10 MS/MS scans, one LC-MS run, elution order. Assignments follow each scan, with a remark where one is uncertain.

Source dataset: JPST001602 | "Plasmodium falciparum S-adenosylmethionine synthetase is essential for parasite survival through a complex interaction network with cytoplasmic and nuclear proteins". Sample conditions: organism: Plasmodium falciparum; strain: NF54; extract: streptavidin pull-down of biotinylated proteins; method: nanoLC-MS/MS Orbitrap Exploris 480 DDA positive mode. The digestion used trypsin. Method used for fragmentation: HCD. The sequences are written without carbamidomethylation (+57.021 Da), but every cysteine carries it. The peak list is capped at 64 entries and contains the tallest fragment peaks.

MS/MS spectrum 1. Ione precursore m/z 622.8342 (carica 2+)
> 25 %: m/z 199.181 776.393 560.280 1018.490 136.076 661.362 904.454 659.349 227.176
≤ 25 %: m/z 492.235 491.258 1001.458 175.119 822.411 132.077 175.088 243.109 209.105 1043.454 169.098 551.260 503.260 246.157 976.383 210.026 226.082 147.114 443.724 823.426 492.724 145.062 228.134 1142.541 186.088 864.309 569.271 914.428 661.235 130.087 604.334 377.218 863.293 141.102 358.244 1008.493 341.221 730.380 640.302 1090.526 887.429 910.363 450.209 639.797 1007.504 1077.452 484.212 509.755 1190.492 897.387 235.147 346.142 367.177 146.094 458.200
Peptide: LINQN(deam)GINTTR [confident, 99%]
Chemical formula: C51H89N17O19
Error: +1.4 ppm
Observed mass: 1243.654 Da
Fragment assignments: 175.119 y1 | 377.218 y3 | 491.258 y4 | 604.334 y5 | 661.362 y6 | 776.393 y7 | 904.454 y8 | 1018.490 y9 | 509.755 y9(2+) | 227.176 b2 | 341.221 b3 | 887.429 y8-NH3 | 443.724 y8-H2O(2+) | 1001.458 y9-NH3 | 199.181 a2 | 228.134 IN internal | 243.109 NQ internal

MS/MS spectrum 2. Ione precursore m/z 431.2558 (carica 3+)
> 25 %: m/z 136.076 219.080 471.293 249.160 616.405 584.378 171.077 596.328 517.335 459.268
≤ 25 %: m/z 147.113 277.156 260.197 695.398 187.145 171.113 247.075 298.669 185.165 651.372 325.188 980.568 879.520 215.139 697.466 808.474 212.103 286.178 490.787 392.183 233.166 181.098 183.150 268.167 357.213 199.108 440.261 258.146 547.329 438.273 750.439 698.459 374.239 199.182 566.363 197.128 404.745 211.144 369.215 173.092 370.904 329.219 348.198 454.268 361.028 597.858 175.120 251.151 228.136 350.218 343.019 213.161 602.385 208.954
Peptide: PTLTALVHGLNR [confident, 99%]
Chemical formula: C57H98N18O16
Error: +3.7 ppm
Observed mass: 1290.746 Da
Fragment assignments: 175.120 y1 | 459.268 y4 | 596.328 y5 | 298.669 y5(2+) | 695.398 y6 | 348.198 y6(2+) | 808.474 y7 | 404.745 y7(2+) | 879.520 y8 | 440.261 y8(2+) | 980.568 y9 | 490.787 y9(2+) | 547.329 y10(2+) | 597.858 y11(2+) | 199.108 b2 | 181.098 b2-H2O | 171.113 a2 | 268.167 LTA-H2O internal | 286.178 LTA internal | 350.218 LVH internal

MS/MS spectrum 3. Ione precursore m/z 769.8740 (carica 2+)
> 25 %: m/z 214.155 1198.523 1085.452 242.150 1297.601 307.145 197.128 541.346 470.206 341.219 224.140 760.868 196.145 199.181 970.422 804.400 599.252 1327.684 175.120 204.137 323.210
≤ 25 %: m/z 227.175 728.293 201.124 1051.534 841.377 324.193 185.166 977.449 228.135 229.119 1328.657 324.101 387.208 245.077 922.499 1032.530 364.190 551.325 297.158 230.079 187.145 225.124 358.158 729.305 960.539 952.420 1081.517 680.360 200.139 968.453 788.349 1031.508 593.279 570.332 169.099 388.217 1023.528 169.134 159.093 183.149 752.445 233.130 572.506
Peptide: QLVLDELEEYCK [confident, 99%]
Chemical formula: C67H107N15O24S
Error: +0.0 ppm
Observed mass: 1537.733 Da
Fragment assignments: 307.145 y2 | 470.206 y3 | 599.252 y4 | 728.293 y5 | 841.377 y6 | 970.422 y7 | 1085.452 y8 | 1198.523 y9 | 1297.601 y10 | 242.150 b2 | 341.219 b3 | 952.420 y7-H2O | 224.140 b2-H2O | 225.124 b2-NH3 | 323.210 b3-H2O | 324.193 b3-NH3 | 551.325 b5-H2O | 680.360 b6-H2O | 922.499 b8-H2O | 1051.534 b9-H2O | 214.155 a2 | 760.868 prec-H2O(2+) | 201.124 LD-CO internal | 229.119 LD internal | 245.077 DE internal | 324.101 YC internal

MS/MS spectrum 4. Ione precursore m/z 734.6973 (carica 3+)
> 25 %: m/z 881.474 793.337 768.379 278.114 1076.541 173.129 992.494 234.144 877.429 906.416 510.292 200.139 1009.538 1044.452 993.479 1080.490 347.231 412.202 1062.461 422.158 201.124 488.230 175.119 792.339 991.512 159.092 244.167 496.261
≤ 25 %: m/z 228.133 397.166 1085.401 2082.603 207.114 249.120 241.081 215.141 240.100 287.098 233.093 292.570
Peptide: N(deam)HPWQEISSLQLEEYLSK [likely, 80%]; NHPWQ(deam)EISSLQLEEYLSK [unlikely, 10%]
Observed mass: 2201.070 Da
Fragment assignments, assuming the first: 234.144 y2 | 347.231 y3 | 510.292 y4 | 768.379 y6 | 881.474 y7 | 1009.538 y8 | 793.337 b6 | 397.166 b6(2+) | 906.416 b7 | 1080.490 b9 | 991.512 y8-H2O | 992.494 y8-NH3 | 496.261 y8-H2O(2+) | 488.230 b8-H2O(2+) | 1062.461 b9-H2O | 173.129 IS-CO internal | 201.124 IS internal | 412.202 PWQ internal | 422.158 EEY internal | 159.092 immonium W

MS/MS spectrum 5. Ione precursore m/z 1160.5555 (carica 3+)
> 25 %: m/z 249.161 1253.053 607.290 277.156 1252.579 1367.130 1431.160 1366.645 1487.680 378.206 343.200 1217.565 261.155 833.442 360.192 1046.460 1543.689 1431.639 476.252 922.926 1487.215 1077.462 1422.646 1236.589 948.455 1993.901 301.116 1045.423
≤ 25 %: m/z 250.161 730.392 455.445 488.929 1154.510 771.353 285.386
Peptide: IYTQIENIANDIVFCHN(deam)DLQENNIMNTNK [possible, 40%]; IYTQIENIANDIVFCHNDLQENNIMNTNK selected as M+1 [unlikely, 10%]; IYTQIENIAN(deam)DIVFCHNDLQENNIMNTNK [unlikely, 10%]; IYTQIEN(deam)IANDIVFCHNDLQENNIMNTNK [unlikely, 10%]; other [unlikely, 30%]
Observed mass: 3478.645 Da
Fragment assignments, assuming the first: 261.155 y2 | 476.252 y4 | 607.290 y5 | 948.455 y8 | 1046.460 y17(2+) | 1217.565 y20(2+) | 1253.053 y21(2+) | 1366.645 y23(2+) | 1431.160 y24(2+) | 1487.680 y25(2+) | 277.156 b2 | 378.206 b3 | 1422.646 y24-NH3(2+) | 360.192 b3-H2O | 249.161 a2 | 301.116 AND internal | 343.200 TQI internal

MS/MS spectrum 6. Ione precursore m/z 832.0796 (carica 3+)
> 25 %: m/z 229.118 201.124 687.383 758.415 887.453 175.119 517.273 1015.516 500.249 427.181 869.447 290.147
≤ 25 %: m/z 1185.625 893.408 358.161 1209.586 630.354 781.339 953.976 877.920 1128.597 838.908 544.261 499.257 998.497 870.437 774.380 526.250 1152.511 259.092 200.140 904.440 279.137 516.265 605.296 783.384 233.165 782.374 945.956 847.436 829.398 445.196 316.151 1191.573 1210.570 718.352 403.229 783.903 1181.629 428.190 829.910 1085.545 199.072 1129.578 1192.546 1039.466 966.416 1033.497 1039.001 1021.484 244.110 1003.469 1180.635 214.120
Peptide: not identified
Observed mass: 2493.217 Da

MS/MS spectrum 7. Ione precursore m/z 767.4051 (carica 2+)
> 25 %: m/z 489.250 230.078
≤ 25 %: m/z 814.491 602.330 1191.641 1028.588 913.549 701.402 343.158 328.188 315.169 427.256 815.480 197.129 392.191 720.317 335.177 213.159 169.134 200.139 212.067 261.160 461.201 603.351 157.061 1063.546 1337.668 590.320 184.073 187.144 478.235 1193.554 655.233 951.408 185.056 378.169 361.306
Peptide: NN(deam)IYDVLVIPGGMK [possible, 50%]; N(deam)NIYDVLVIPGGMK [possible, 45%]
Observed mass: 1532.796 Da
Fragment assignments, assuming the first: 335.177 y3 | 392.191 y4 | 489.250 y5 | 602.330 y6 | 701.402 y7 | 814.491 y8 | 913.549 y9 | 1028.588 y10 | 1191.641 y11 | 230.078 b2 | 343.158 b3 | 720.317 b6 | 212.067 b2-H2O | 315.169 a3 | 213.159 VL internal | 328.188 DVL internal | 427.256 DVLV internal

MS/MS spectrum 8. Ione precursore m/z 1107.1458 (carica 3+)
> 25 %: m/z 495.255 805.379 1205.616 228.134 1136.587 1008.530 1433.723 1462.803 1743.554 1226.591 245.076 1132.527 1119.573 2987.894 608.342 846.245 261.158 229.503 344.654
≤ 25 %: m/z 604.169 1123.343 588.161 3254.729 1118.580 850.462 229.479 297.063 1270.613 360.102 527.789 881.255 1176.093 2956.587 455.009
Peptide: QMDDDEENYDEDDEIGGLVQSAEIISFNK selected as M+1 [probable, 90%]
Chemical formula: C138H208N34O59S
Observed mass: 3318.416 Da (M+1 peak)
Fragment assignments: 261.158 y2 | 495.255 y4 | 608.342 y5 | 850.462 y7 | 1008.530 y9 | 1136.587 y10 | 1462.803 y14 | 1743.554 b14 | 1118.580 y10-H2O | 1119.573 y10-NH3 | 588.161 b5-NH3 | 846.245 b7-NH3 | 1123.343 b9-NH3 | 228.134 VQ internal | 245.076 DE internal | 360.102 DDE internal

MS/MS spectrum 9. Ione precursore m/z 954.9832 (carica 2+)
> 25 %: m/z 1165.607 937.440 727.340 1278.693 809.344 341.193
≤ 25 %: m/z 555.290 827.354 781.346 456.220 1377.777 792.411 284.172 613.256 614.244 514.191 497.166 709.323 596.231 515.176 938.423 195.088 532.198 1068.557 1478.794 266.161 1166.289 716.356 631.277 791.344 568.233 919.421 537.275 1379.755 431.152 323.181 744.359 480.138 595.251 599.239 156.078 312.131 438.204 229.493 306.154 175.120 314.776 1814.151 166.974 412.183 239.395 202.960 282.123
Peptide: NSN(deam)NTVLPYLPMLFER [possible, 40%]; NSNN(deam)TVLPYLPMLFER [unlikely, 35%]; N(deam)SNNTVLPYLPMLFER [unlikely, 15%]
Observed mass: 1907.952 Da
Fragment assignments, assuming the first: 175.120 y1 | 792.411 y6 | 1068.557 y8 | 1165.607 y9 | 1278.693 y10 | 1377.777 y11 | 1478.794 y12 | 431.152 b4 | 532.198 b5 | 631.277 b6 | 744.359 b7 | 514.191 b5-H2O | 515.176 b5-NH3 | 613.256 b6-H2O | 614.244 b6-NH3 | 727.340 b7-NH3 | 716.356 a7

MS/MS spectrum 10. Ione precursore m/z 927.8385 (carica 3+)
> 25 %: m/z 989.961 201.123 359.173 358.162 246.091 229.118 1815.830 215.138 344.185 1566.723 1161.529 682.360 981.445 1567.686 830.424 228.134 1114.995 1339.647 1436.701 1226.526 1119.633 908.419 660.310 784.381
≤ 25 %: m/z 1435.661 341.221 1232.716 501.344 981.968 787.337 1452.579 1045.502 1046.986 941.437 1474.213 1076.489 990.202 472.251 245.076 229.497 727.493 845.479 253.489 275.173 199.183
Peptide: TLEIASN(deam)GYSSQIAIIDNYIILLQK [likely, 75%]; other [unlikely, 25%]
Observed mass: 2780.494 Da
Fragment assignments: 275.173 y2 | 501.344 y4 | 727.493 y6 | 1119.633 y9 | 1232.716 y10 | 215.138 b2 | 344.185 b3 | 1436.701 b14